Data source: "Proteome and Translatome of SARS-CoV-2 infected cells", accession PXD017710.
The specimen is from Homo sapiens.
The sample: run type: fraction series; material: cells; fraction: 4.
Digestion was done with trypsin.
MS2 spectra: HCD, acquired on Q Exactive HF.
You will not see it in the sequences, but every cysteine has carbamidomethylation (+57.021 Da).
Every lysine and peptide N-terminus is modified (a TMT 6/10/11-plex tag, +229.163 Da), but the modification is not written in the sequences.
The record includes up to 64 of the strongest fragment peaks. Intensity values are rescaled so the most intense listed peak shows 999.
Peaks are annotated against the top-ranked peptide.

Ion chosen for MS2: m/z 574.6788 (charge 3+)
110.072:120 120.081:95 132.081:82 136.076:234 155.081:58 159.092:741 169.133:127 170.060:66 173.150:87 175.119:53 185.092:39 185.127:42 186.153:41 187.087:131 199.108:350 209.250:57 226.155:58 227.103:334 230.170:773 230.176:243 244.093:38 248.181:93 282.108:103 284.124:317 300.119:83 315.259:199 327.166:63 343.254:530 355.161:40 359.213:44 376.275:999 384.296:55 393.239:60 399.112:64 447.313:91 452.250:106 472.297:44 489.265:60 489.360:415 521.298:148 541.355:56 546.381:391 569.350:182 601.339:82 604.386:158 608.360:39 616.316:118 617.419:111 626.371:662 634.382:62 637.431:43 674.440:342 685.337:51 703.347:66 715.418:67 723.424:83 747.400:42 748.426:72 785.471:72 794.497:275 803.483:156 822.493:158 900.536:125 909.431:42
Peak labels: {"376.275": "y1 +K", "489.360": "y2 +L", "546.381": "y3 +G", "617.419": "y4 +A", "674.440": "y5 +G", "803.483": "y6 +E", "900.536": "y7 +P", "343.254": "b1 +L", "569.350": "b3 +PE", "626.371": "b4 +G", "723.424": "b5 +P", "822.493": "b6 +V", "785.471": "y6-H2O", "393.239": "y6-H2O++", "608.360": "b4-H2O", "315.259": "a1", "541.355": "a3", "794.497": "a6", "155.081": "int(GP)", "199.108": "int(PE-CO)", "227.103": "int(PE)", "284.124": "int(PEG)", "355.161": "int(PEGA)", "230.170": "cleaved tag"}
Sequences that fit: {"LPEGPVPEGAGLK": 0.99}
Modified residues: only the fixed ones | Molecular formula: C73[13C]8H134N16[15N]2O22 | Calculated mass: 1721.0129 Da | Precursor mass error: +1.0 ppm | Share of listed intensity explained: 63% | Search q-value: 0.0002 | Source protein: Protein AHNAK2 (AHNAK2, Q8IVF2) | Organism: Homo sapiens